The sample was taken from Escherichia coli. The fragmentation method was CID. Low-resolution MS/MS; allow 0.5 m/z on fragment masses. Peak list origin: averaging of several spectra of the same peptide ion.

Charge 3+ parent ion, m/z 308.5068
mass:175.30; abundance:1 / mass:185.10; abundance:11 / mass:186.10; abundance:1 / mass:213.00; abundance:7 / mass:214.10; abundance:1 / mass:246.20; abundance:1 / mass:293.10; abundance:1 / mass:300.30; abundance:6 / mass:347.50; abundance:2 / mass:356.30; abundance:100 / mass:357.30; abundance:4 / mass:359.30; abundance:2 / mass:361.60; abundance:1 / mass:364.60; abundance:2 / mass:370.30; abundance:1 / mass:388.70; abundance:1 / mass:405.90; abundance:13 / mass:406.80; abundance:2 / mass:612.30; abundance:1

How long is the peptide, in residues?
8 residues.

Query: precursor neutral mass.
Evaluating 3 × (m/z − 1.00728) gives 922.499 Da.

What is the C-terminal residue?
R, arginine.

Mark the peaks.
356.30 is y6++ | 405.90 is y7++ +V | 213.00 is b2 +LV | 185.10 is a2 or y3++

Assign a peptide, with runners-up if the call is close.
* LVVNEHGR	99%